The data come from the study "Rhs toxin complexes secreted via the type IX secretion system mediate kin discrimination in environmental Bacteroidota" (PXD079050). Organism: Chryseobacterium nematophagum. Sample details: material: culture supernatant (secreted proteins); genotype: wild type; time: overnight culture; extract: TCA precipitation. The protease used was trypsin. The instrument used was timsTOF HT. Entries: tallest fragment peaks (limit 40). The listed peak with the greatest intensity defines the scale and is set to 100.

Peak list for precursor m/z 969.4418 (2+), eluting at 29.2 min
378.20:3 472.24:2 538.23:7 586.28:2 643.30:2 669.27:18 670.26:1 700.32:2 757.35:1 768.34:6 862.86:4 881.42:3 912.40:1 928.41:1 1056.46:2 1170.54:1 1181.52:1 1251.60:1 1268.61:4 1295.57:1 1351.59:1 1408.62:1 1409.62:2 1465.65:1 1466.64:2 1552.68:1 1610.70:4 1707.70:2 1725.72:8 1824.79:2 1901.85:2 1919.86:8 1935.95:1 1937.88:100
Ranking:
1. IVDGSGGGGGGNQ(+0.98)LVMC(+57.02)GSSK - 85%
2. IVDGSGGGGGGN(+0.98)QLVMC(+57.02)GSSK - 10%
Mods: deamidation on Q13 and carbamidomethylation on C17; Chemical formula: C76H128N24O31S2; Calculated monoisotopic mass: 1936.8619 Da; Error: +3.7 ppm; Explained intensity: 86%; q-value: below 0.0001; Protein match: Fibrobacter succinogenes major paralogous domain-containing protein (D1632_03365, A0A3M7LE72); Protein positions: 247-267; Measured neutral mass: 1936.869 Da; Order not shown by the fragments: G4-S5, G11-N12, G18-K21
Matched peaks under the best match: y4 = 378.20 | b5 = 472.24 | y5 = 538.23 | b7 = 586.28 | b8 = 643.30 | y6 = 669.27 | b9 = 700.32 | b10 = 757.35 | y7 = 768.34 | y8 = 881.42 | b12 = 928.41 | b14 = 1170.54 | y11 = 1181.52 | b15-H2O = 1251.60 | y13 = 1295.57 | y15 = 1409.62 | y16 = 1466.64 | y18 = 1610.70 | y19-H2O = 1707.70 | y19 = 1725.72 | y20 = 1824.79 | precursor = 1937.88